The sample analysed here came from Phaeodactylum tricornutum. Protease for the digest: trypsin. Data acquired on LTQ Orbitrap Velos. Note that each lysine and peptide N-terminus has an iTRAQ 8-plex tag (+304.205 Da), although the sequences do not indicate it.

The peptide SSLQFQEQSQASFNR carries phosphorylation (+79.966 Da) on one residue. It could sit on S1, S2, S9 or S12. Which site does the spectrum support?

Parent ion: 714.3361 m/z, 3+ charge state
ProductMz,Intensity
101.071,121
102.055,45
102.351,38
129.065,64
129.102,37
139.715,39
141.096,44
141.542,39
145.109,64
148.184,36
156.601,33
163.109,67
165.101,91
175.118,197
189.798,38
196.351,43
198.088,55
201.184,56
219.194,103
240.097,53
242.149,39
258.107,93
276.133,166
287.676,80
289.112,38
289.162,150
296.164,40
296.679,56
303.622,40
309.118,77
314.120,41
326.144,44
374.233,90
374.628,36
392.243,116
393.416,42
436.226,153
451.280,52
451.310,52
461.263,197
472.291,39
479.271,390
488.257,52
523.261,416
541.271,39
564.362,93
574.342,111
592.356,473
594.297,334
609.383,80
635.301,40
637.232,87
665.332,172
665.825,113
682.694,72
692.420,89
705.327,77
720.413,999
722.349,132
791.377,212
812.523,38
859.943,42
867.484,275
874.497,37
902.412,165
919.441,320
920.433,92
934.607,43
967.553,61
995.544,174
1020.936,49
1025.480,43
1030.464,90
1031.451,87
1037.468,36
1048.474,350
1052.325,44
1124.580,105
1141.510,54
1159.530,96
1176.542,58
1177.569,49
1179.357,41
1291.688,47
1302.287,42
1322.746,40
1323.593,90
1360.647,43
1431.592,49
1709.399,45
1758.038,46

S9, not S12, is consistent with y4 at 523.261, y5 at 594.297 and y6 at 722.349. Supporting ion data: b2 at 479.271, b3 at 592.356 and b4 at 720.413. Fit: S9, not S2. Compatible with b2 at 479.271, b3 at 592.356 and b4 at 720.413: S9. Not compatible: S1. The site turns out to be S9: SSLQFQEQS[Phospho]QASFNR.

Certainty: secure, 99%
What each peak is:
720.413 b4
592.356 b3
523.261 y4
479.271 b2
1048.474 y9-H3PO4
594.297 y5
919.441 y8-H3PO4
867.484 b5
791.377 y7-H3PO4
175.118 y1
461.263 b2-H2O
995.544 b6
276.133 int. QF
436.226 y3
289.162 y2
722.349 y6
101.071 immonium Q
392.243 b1
574.342 b3-H2O
1124.580 b7
564.362 a3
258.107 int. QE
1323.593 y11-H3PO4
692.420 a4
705.327 y6-NH3
1176.542 y10-H3PO4
240.097 int. QE-H2O
451.280 a2
102.055 immonium E
242.149 int. LQ